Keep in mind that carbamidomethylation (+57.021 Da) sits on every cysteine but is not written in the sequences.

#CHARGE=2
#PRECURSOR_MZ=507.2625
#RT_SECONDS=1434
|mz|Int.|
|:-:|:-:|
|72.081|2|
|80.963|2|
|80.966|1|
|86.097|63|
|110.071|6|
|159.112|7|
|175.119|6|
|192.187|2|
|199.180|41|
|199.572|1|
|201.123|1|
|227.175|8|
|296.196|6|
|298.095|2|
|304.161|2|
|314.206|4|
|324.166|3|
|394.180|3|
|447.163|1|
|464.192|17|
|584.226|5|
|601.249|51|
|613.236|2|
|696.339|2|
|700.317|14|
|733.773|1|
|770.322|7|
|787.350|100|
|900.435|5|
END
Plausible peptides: {"LISVHCER": "99%"}
Molecular formula: C42H72N14O13S | Theoretical neutral mass: 1012.5124 Da | Bonds covered: 7 of 7 | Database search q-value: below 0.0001 | Residues whose order the peaks leave open: none
Peaks accounted for:
mz,ion
72.08,immonium V
86.10,immonium L/I
110.07,immonium H
175.12,y1
199.18,a2
201.12,IS internal
227.18,b2
296.20,b3-H2O
298.10,HC internal
304.16,y2
314.21,b3
324.17,SVH internal
394.18,y6²⁺
447.16,y3-NH3
464.19,y3
584.23,y4-NH3
601.25,y4
700.32,y5
770.32,y6-NH3
787.35,y6
900.44,y7

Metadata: Origin (species): Schistosoma mansoni. The sample: material: esophageal fragment of adult worm; time: adult, 45 days after mouse infection. Digestion: trypsin. Acquired on Q Exactive HF.